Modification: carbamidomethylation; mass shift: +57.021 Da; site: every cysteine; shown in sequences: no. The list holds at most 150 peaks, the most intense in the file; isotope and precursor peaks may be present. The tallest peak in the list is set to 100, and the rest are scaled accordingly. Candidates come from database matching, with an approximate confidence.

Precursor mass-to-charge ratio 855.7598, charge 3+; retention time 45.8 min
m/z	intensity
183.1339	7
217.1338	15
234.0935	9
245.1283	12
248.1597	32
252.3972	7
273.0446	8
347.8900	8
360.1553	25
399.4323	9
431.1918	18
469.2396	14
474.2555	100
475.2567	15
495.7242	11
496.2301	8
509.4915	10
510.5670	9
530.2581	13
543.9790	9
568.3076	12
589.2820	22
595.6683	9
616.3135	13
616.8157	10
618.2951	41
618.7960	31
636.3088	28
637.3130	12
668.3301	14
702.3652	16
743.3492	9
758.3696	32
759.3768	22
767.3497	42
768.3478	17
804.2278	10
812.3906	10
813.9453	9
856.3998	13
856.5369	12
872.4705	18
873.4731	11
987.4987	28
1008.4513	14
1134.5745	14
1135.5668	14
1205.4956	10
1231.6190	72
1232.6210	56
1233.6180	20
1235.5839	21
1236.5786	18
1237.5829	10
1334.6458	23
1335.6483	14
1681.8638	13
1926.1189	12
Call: PGLSSGHMPGSINVPFDAVLDPETK
Probability correct: 99%
Calculated monoisotopic mass: 2564.2581 Da; Bonds covered: 12 of 24; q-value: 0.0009; Organism: Chaetomium thermophilum; Precursor neutral mass: 2564.258 Da; Stretches of unproven order: P1-H7, P9-S11, I12-N13, A18-V19, P22-E23, T24-K25
Peak identities:
y(2) +TK: 248.1597
y(4) +PE: 474.2555
y(5) +D: 589.2820
y(6) +L: 702.3652
y(8) +AV: 872.4705
y(9) +D: 987.4987
y(10) +F: 1134.5745
y(11) +P: 1231.6190
y(11)++: 616.3135
b(7): 636.3088
b(8) +M: 767.3497
b(11) +PGS: 1008.4513
b(13) +IN: 1235.5839
b(13)++: 618.2951
b(14) +V: 1334.6458
b(11)-H2O++: 495.7242
int(PF-CO): 217.1338
int(PF): 245.1283
int(PFD): 360.1553
int(PFDA): 431.1918
int(PGSIN): 469.2396
int(PFDAV): 530.2581
int(PGSINV): 568.3076
y(4) isotope: 475.2567
b(11)-H2O++ isotope: 496.2301
y(11)++ isotope: 616.8157
b(13)++ isotope: 618.7960
b(7) isotope: 637.3130
b(8) isotope: 768.3478
y(8) isotope: 873.4731
y(11) isotope: 1232.6210
y(11) 2nd isotope: 1233.6180
b(13) isotope: 1236.5786
b(13) 2nd isotope: 1237.5829
b(14) isotope: 1335.6483

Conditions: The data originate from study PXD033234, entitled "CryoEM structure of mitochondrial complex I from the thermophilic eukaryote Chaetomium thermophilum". The sample was taken from Thermochaetoides thermophila. The sample was digested using trypsin. MS instrument: Orbitrap Fusion Lumos | fragmentation: HCD.